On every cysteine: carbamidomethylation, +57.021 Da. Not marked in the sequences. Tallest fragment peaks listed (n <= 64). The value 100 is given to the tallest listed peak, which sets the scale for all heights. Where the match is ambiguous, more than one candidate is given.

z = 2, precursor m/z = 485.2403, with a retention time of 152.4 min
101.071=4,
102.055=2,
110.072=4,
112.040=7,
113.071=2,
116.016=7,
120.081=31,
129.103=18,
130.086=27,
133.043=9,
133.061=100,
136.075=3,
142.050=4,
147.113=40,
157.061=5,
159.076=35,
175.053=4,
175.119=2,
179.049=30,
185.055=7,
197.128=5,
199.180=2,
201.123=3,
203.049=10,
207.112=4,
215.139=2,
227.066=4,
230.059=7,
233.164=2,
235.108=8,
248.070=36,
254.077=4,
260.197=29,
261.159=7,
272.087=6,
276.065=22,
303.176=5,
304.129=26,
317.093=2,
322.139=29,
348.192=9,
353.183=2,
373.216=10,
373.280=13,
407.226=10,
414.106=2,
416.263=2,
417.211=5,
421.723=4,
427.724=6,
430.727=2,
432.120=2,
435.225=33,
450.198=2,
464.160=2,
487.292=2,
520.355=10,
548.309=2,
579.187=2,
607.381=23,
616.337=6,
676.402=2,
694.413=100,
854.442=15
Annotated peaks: 147.113 y(1)+ +K; 260.197 y(2)+ +I; 373.280 y(3)+ +L; 520.355 y(4)+ +F; 607.381 y(5)+ +S; 694.413 y(6)+ +S; 854.442 y(7)+ +C; 427.724 y(7)++; 276.065 b(2)+ +N[Deamidated]C; 129.103 y(1)-H2O+; 130.086 y(1)-NH3+; 676.402 y(6)-H2O+; 432.120 b(4)-H2O+; 579.187 b(5)-H2O+; 248.070 a(2)+; 207.112 internal-SF-CO; 233.164 internal-FL-CO; 235.108 internal-SF; 261.159 internal-FL; 304.129 internal-SSF-H2O; 322.139 internal-SSF; 348.192 internal-SFL; 435.225 internal-SSFL; 120.081 Imm-F; 133.043 Imm-C(cam)
Best hit: N[Deamidated]CSSFLIK
How sure: very high, 99%
Close rivals: none
Modifications: deamidation on N1
Chemical formula: C42H68N10O14S
Calculated monoisotopic mass: 968.4637 Da
Intensity explained: 62%
Protein: Large ribosomal subunit protein eL28 (RPL28, P46779)
Species: Homo sapiens
Neutral mass: 968.466 Da

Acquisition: This one is from Homo sapiens. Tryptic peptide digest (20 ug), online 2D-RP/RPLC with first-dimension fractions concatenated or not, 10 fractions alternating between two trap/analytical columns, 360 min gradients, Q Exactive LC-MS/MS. Recorded for this sample: fraction: 04. Digestion of the proteins employed trypsin. The fragments were produced by HCD.